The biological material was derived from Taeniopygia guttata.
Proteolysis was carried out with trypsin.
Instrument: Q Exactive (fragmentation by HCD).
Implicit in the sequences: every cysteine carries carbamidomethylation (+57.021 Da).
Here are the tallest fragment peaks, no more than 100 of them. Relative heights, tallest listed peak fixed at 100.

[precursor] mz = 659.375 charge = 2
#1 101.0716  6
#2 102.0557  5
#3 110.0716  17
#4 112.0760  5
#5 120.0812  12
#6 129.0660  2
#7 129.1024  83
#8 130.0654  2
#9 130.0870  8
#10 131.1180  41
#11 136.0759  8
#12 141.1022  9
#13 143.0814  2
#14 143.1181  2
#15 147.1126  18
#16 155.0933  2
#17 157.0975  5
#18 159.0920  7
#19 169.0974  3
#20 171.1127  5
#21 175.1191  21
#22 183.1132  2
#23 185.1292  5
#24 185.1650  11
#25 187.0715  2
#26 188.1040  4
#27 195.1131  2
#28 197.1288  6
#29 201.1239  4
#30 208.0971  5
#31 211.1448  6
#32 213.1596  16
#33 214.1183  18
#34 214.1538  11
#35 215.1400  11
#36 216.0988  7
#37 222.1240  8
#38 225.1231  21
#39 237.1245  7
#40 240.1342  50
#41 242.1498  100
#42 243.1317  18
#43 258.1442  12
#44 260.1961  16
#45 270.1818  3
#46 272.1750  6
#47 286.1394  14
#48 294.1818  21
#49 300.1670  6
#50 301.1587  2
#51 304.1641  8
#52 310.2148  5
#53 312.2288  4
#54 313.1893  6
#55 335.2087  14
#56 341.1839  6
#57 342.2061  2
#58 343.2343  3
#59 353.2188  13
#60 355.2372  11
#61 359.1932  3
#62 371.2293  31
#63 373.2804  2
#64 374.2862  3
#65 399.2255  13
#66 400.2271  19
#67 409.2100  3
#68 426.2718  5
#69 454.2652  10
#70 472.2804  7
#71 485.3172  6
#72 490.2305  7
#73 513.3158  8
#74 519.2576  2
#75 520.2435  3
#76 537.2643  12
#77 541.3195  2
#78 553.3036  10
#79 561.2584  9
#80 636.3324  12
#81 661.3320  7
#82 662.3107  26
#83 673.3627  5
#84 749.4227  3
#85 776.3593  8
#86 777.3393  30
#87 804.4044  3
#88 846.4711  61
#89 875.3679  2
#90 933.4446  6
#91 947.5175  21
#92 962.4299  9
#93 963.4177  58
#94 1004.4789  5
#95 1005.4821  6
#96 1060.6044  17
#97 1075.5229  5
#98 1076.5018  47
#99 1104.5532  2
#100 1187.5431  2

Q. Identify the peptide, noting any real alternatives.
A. EKLTPLVQDFK
Confidence: very high, 99%

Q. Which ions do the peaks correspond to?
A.
y1: 147.1126
y2: 294.1818
y3: 409.2100
y4: 537.2643
y5: 636.3324
y6: 749.4227
y7: 846.4711
y8: 947.5175
y9: 1060.6044
b2: 258.1442
b3: 371.2293
b4: 472.2804
y1-H2O: 129.1024
y1-NH3: 130.0870
y4-H2O: 519.2576
y4-NH3: 520.2435
b2-H2O: 240.1342
b3-H2O: 353.2188
b4-H2O: 454.2652
a1: 102.0557
a3: 343.2343
internal PLV: 310.2148
internal VQDF: 490.2305
imm Q: 101.0716
imm F: 120.0812